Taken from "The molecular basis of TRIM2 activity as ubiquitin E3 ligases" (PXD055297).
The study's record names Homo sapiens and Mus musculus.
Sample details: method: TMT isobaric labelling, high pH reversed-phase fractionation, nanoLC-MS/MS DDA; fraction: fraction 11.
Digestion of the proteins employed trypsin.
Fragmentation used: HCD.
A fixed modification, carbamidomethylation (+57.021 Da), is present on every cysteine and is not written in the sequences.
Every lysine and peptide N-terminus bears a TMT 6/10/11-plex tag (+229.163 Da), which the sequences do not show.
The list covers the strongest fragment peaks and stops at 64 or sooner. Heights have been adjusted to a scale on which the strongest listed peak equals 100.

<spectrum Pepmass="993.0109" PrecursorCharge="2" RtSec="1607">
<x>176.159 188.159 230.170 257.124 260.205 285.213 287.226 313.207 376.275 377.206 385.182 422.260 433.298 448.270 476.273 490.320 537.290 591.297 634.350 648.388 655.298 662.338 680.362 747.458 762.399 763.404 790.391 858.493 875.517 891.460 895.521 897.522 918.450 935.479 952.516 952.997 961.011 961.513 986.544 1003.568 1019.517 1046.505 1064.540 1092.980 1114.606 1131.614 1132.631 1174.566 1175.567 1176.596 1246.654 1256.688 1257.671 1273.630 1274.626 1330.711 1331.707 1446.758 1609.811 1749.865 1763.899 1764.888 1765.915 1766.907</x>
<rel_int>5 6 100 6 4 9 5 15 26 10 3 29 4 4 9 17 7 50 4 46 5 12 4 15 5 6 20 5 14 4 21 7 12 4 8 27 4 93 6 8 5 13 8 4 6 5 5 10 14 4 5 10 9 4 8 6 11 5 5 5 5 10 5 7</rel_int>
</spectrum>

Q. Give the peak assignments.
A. 376.275 y(1) +K, 490.320 y(2) +N, 648.388 y(4) +GT, 747.458 y(5) +V, 875.517 y(6) +Q, 1003.568 y(7) +Q, 1131.614 y(8) +Q, 1330.711 y(10) +AQ, 377.206 b(1) +M[Oxidation], 655.298 b(3) +YD, 858.493 y(6)-NH3, 986.544 y(7)-NH3, 1114.606 y(8)-NH3, 476.273 b(2)-CH4SO, 591.297 b(3)-CH4SO, 662.338 b(4)-CH4SO, 790.391 b(5)-CH4SO, 918.450 b(6)-CH4SO, 1046.505 b(7)-CH4SO, 1174.566 b(8)-CH4SO, 1273.630 b(9)-CH4SO, 961.011 parent-CH4SO++, 385.182 QQQ internal, 230.170 tag ion, 1175.567 b(8)-CH4SO isotope

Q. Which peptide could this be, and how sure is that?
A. M[Oxidation]YDAQQQQVGTNK
Chance of being right: 99%
Other possibilities: -

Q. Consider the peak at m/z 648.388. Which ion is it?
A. The peak at m/z 648.388 is y(4): the last 4 residues (GTNK), charge 1+.

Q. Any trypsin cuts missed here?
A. Missed cleavages: none.

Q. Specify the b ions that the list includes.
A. b1 and b3.

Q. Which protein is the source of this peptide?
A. Prolow-density lipoprotein receptor-related protein 1 (LRP1, Q07954, Homo sapiens), residues 794 to 806; number of other genes with the same peptide: 1.